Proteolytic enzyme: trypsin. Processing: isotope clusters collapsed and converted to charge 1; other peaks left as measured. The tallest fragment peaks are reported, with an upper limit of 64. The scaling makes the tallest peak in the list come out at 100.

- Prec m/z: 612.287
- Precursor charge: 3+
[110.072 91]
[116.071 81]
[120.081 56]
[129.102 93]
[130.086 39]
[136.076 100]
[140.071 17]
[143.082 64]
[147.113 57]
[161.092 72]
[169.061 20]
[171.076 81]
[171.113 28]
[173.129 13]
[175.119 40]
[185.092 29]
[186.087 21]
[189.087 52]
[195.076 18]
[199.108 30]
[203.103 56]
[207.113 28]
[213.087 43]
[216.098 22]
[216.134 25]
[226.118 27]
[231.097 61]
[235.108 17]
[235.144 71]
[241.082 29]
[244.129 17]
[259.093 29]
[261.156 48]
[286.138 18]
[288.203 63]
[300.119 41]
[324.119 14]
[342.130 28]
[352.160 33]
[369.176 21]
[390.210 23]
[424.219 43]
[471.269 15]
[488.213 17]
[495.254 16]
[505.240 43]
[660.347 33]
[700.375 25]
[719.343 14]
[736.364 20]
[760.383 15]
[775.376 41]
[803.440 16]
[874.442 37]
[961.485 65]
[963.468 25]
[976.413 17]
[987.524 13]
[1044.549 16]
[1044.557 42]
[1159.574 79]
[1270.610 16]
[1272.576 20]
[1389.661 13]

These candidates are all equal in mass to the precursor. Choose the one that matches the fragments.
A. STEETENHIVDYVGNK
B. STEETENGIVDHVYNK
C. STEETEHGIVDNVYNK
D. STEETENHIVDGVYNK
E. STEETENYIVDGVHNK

Choice B (STEETENGIVDHVYNK). The counts of b and y ions that match are 4 for A, 9 for B, 4 for C, 5 for D and 4 for E.

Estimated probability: 99%
Peak labels: imm(H) at 110.07, y(1)-H2O at 129.10, y(1)-NH3 at 130.09, imm(Y) at 136.08, y(1) at 147.11, a(2) at 161.09, b(2)-H2O at 171.08, b(2) at 189.09, y(2)-NH3 at 244.13, y(2) at 261.16, b(3)-H2O at 300.12, int VDH at 352.16, y(3) at 424.22, y(5) at 660.35, y(6) at 775.38, y(7) at 874.44, y(8) at 987.52, y(9) at 1044.55, y(11)-NH3 at 1270.61